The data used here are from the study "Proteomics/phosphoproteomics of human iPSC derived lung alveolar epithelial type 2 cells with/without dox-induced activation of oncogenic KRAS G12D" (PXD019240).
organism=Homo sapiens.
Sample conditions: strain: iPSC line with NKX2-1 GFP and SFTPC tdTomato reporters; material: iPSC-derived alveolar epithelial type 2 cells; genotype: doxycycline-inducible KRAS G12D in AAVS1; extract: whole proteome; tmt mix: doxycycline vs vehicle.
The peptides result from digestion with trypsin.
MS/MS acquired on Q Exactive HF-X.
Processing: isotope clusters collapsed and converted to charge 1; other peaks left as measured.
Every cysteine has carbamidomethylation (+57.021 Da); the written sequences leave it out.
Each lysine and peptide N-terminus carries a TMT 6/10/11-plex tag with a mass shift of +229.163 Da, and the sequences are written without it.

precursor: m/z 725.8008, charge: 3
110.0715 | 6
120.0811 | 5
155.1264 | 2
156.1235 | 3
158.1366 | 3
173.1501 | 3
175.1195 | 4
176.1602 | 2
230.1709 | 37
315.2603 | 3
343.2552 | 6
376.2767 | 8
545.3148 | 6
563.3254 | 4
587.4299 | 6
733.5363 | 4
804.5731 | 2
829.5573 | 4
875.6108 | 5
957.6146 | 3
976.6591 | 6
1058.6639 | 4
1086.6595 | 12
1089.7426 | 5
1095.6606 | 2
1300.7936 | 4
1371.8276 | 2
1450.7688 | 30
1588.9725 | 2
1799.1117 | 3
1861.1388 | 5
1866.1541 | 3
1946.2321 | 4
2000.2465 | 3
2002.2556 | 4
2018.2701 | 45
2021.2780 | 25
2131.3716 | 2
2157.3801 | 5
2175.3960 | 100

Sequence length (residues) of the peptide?
Residue count: 11.

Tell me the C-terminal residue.
The residue is lysine (K).

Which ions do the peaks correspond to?
2175.3960 precursor, 230.1709 whole tag, 1086.6595 b5, 376.2767 y1, 976.6591 y5, 587.4299 b1, 875.6108 y4, 1089.7426 y6, 829.5573 b3, 733.5363 y2, 1058.6639 a5, 1300.7936 b7, 957.6146 b4, 804.5731 y3, 1588.9725 y10, 1371.8276 b8

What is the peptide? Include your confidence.
KIEQELTAAKK
ID confidence: near certain